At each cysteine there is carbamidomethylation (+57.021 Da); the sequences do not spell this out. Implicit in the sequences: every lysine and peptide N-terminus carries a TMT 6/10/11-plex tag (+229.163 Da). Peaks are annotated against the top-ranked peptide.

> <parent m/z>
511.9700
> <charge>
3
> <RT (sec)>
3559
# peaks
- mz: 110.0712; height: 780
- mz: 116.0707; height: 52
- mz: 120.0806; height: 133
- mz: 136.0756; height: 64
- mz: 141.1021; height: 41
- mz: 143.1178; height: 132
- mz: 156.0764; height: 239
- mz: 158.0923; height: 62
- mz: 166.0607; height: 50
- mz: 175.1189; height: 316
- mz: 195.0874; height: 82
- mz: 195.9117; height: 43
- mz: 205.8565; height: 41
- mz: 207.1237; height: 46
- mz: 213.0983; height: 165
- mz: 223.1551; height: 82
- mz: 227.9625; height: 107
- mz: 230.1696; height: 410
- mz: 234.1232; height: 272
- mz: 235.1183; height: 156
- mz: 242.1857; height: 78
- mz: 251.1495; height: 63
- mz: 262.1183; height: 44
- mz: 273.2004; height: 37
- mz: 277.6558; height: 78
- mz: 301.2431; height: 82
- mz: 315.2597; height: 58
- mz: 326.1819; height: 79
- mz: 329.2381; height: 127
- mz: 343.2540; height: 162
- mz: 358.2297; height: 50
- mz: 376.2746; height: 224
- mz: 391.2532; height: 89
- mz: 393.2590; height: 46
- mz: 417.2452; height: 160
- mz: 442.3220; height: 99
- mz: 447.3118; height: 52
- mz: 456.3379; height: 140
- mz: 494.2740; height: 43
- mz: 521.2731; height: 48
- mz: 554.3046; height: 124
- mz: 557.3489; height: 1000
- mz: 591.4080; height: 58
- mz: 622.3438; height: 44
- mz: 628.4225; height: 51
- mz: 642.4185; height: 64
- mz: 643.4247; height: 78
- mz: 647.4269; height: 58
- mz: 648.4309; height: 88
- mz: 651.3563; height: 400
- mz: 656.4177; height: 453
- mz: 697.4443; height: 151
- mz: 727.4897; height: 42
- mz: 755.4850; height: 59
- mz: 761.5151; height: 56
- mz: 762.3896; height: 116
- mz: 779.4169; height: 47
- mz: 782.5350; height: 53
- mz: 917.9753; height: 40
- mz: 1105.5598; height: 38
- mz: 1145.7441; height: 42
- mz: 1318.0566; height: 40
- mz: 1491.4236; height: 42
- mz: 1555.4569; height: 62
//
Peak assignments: 110.0712 imm. H, 158.0923 y1-NH3, 175.1189 y1, 207.1237 int(PH-CO), 223.1551 int(HL-CO), 230.1696 cleaved tag, 235.1183 int(PH), 251.1495 int(HL), 277.6558 y4 2+, 301.2431 a1, 326.1819 y5 2+, 329.2381 b1, 417.2452 y3, 442.3220 b2, 554.3046 y4, 557.3489 b3, 628.4225 a4, 651.3563 y5, 656.4177 b4, 727.4897 a5, 755.4850 b5, 762.3896 y6-NH3, 779.4169 y6
ID: VIDVVQPHLER
Match confidence: very high
Explained intensity: 59%; Bonds covered: 9 of 10; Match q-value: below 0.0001; Measured neutral mass: 1532.888 Da; Residues the ladder does not order: L9-E10

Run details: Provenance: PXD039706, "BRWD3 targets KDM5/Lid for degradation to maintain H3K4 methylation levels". Organism: Drosophila melanogaster. Experimental condition: material: embryos; time: 18-24 h after egg laying; extract: anti-HA immunoprecipitation; mixed conditions: BRWD3-HA IP and Oregon-R control IP, 3 replicates each. The proteins underwent trypsin digestion. Acquisition details: instrument Orbitrap Fusion, fragmentation HCD.